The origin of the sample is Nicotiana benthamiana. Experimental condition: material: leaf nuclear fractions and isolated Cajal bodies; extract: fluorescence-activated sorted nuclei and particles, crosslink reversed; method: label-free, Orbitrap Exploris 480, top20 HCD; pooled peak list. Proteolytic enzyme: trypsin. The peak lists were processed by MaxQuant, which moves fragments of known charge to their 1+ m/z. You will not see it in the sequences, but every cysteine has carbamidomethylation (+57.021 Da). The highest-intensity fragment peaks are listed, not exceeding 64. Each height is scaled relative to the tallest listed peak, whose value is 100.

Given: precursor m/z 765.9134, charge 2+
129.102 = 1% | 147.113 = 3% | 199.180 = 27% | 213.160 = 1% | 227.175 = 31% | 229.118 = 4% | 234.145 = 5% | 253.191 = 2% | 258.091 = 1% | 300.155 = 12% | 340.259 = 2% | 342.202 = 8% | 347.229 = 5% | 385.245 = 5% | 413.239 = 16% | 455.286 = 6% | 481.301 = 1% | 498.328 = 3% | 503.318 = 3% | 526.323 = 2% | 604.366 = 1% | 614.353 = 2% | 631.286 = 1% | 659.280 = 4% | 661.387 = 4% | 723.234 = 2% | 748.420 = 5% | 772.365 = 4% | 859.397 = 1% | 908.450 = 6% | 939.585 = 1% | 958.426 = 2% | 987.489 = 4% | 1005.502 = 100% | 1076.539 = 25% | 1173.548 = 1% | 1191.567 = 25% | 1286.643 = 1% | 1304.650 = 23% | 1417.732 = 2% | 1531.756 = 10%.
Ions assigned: y10 1005.502, b2 227.175, a2 199.180, y11 1076.539, y12 1191.567, y13 1304.650, int LLDA 413.239, int LDA 300.155, int LLD 342.202, b4 455.286, y9 908.450, y8 748.420, y2 234.145, y3 347.229, int LD 229.118, y7 661.387, y10-H2O 987.489, a5 498.328, y5 503.318, y1 147.113, b5 526.323, b3 340.259, y14 1417.732, y1-H2O 129.102, int PC 258.091, y6 604.366, int VI 213.160, y12-H2O 1173.548, y13-H2O 1286.643
Candidate sequences: {"ILLDAPCSGTGVISK": "very high"}
Cleavages seen: 13 of 14 | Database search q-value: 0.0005 | Neutral mass: 1529.812 Da